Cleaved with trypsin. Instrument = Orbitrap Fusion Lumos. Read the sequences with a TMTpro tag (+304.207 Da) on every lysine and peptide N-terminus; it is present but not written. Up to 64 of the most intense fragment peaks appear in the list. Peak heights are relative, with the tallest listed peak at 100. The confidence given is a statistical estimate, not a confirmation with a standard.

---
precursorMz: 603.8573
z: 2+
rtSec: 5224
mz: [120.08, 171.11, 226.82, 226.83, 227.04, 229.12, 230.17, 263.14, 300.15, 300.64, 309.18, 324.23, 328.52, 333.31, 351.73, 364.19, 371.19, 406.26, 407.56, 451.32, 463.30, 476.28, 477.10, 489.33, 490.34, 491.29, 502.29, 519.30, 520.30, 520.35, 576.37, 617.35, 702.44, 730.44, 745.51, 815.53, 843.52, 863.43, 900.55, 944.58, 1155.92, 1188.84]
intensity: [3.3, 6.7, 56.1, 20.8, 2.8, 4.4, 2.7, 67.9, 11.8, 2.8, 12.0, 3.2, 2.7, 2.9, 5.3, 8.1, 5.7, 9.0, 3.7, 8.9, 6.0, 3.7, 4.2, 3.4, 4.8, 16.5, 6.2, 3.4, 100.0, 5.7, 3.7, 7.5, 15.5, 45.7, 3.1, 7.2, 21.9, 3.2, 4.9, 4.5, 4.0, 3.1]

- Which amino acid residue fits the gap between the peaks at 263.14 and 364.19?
  Gap of 101.05 observed, consistent with residue mass 101.05 for threonine (T).

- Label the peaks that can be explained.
  263.14 y2+ +PF; 364.19 y3+ +T; 406.26 b1+ +T; 520.30 b2+ +N; 617.35 b3+ +P; 730.44 b4+ +L; 843.52 b5+ +L; 944.58 b6+ +T; 502.29 b2-H2O+; 702.44 a4+; 815.53 a5+; 324.23 int PLL; 120.08 immonium F

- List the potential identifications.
  TNPLLTPF (0.99)

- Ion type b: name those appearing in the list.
  b1, b2, b3, b4, b5 and b6.

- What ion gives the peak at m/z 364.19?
  m/z 364.19: y3+, the last 3 residues (TPF), charge 1+.

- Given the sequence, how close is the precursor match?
  The calculated m/z comes out at 603.8563, for an error of +1.6 ppm.

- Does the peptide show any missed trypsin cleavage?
  None present.